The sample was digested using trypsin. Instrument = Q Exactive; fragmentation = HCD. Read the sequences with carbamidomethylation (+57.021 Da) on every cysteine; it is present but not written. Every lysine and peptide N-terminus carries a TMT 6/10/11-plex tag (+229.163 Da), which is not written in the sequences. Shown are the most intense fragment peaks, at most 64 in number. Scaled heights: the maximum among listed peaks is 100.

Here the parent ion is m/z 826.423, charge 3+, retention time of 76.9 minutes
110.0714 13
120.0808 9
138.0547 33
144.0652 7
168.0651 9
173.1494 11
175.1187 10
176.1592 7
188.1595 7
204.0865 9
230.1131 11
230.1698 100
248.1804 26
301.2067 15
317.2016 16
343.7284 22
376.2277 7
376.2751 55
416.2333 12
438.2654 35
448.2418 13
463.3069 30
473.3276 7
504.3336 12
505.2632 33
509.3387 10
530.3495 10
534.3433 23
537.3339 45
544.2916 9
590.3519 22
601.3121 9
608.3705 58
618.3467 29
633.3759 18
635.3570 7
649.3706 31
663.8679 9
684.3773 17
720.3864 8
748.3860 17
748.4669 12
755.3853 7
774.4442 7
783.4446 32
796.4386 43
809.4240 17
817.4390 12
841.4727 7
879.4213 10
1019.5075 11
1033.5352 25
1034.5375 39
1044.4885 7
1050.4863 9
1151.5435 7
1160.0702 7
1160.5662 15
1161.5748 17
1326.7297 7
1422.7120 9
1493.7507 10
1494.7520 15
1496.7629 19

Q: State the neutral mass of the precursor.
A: Take the m/z, subtract 1.00728, multiply what remains by 3, and you get 2476.247 Da.

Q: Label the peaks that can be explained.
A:
m/z 376.2751: y1+
m/z 473.3276: y2+
m/z 530.3495: y3+
m/z 343.7284: y4++
m/z 635.3570: y11++
m/z 1326.7297: y12+
m/z 663.8679: y12++
m/z 416.2333: b2+
m/z 544.2916: b3+
m/z 601.3121: b4+
m/z 748.3860: b5+
m/z 879.4213: b6+
m/z 1050.4863: b8+
m/z 1151.5435: b9+
m/z 841.4727: y6-NH3+
m/z 720.3864: a5+
m/z 120.0808: immonium F
m/z 230.1698: tag ion

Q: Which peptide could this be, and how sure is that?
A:
1) GEQGFMGNTGPSGAVGDRGPK 99%
Likely interfering peptide: SMGLPTSDEQK, charge 2, m/z 825.94; its peaks: b2+ 448.2418, y2+ 504.3336, b3+ 505.2632, b4+ 618.3467, y3+ 633.3759, y7+ 1033.5352